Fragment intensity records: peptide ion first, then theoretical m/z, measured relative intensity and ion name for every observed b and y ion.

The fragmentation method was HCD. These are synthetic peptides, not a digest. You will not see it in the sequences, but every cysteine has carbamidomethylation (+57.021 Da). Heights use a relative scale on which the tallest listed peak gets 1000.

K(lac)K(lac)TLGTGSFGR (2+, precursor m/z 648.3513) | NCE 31
175.119/331 y1
232.140/44 y2
262.135/9 y5++
379.209/19 y3
401.239/370 b2
459.251/3 b8++
466.241/23 y4
502.287/298 b3
523.262/177 y5
615.371/27 b4
624.310/100 y6
672.393/2 b5
681.331/451 y7
794.416/326 y8
895.463/1000 y9
1064.562/3 b9
1095.579/220 y10

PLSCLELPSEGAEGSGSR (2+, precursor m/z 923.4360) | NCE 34
175.119/49 y1
211.144/145 b2
298.176/101 b3
458.207/94 b4
463.226/116 y5
571.291/47 b5
700.333/138 b6
720.327/127 y8
813.417/74 b7
849.370/32 y9
936.402/53 y10
1033.454/1000 y11
1146.539/223 y12
1275.581/225 y13
1388.665/66 y14
1548.696/47 y15
1635.728/112 y16

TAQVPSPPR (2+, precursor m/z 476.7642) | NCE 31
173.092/143 b2
175.119/163 y1
272.172/31 y2
277.158/113 y5++
301.151/372 b3
369.224/49 y3
390.722/4 y7++
400.219/53 b4
456.257/18 y4
553.309/1000 y5
652.378/154 y6
780.436/44 y7

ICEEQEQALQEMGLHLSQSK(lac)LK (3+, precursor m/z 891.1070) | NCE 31
147.113/857 y1
260.197/720 y2
274.176/65 y4++
403.165/206 b3
460.313/150 y3
506.793/208 y8++
532.207/162 b4
547.345/421 y4
591.846/723 y10++
657.366/451 y11++
660.266/323 b5
675.404/125 y5
721.887/581 y12++
762.436/812 y6
785.917/411 y13++
875.520/956 y7
877.977/990 y15++
898.901/53 b15++
942.006/690 y16++
1006.528/1000 y17++
1012.579/635 y8
1070.557/173 y18++
1125.663/55 y9
1135.078/141 y19++
1182.684/628 y10
1199.600/947 y20++
1313.725/733 y11
1442.767/726 y12
1683.910/45 y14

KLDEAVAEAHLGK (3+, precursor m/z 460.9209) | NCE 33
147.113/124 y1
204.134/207 y2
227.642/101 y4++
242.186/58 b2
263.161/139 y5++
317.218/350 y3
357.213/134 b3
363.201/131 y7++
364.203/23 b7++
412.735/19 y8++
428.724/208 b8++
448.253/28 y9++
454.277/325 y4
486.256/215 b4
525.314/434 y5
532.772/68 b10++
557.293/836 b5
654.357/482 y6
656.361/383 b6
725.394/1000 y7
727.398/132 b7
824.462/147 y8
856.441/50 b8
895.500/103 y9
927.478/82 b9
1024.542/36 y10
1139.569/32 y11